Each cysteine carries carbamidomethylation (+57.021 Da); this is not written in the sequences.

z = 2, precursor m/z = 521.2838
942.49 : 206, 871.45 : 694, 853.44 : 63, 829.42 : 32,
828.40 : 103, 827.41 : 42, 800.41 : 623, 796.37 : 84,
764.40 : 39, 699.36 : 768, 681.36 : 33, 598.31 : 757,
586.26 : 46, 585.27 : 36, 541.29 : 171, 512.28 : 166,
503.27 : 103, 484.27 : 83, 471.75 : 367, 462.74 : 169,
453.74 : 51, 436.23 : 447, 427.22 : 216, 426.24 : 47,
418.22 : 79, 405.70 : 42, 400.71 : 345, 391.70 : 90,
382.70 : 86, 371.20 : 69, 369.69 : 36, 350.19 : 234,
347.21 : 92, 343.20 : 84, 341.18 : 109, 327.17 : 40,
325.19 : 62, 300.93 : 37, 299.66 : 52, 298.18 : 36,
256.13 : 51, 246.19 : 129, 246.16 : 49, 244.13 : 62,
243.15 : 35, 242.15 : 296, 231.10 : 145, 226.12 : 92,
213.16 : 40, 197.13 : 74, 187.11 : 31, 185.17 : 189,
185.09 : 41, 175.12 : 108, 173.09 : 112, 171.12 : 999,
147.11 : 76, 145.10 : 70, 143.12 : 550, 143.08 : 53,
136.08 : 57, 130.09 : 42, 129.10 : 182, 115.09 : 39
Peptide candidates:
- VAATTGGHTAR: confident
Precursor error: +16.1 ppm | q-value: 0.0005 | From protein: Pyruvate kinase (pyk, A0A1D2LXA8) | Location: 377-387 | Protein's organism: Brochothrix thermosphacta | Specificity: one end was not made by the enzyme | Order not fixed by the main ion series: none
Fragment assignments: int(AA-28) = 115.09 | int(AA) = 143.08 | a2 = 143.12 | int(AT-28) = 145.10 | b2 = 171.12 | int(AT) = 173.09 | y1 = 175.12 | int(AAT-18) = 226.12 | b3 = 242.15 | int(AAT) = 244.13 | y2 = 246.16 | y6(2+) = 299.66 | b4-18 = 325.19 | y7-18(2+) = 341.18 | b4 = 343.20 | y3 = 347.21 | y7(2+) = 350.19 | y8-18(2+) = 391.70 | y8(2+) = 400.71 | b5-18 = 426.24 | y9-18(2+) = 427.22 | y9(2+) = 436.23 | y10-18(2+) = 462.74 | y10(2+) = 471.75 | y4 = 484.27 | prec-18(2+) = 512.28 | y5 = 541.29 | y6 = 598.31 | y7 = 699.36 | y8 = 800.41 | y9-18 = 853.44 | y9 = 871.45 | y10 = 942.49

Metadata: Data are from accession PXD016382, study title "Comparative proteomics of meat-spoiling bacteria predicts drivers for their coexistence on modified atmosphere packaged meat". Protein cleavage by trypsin. MS/MS on Q Exactive HF-X, fragmentation by HCD.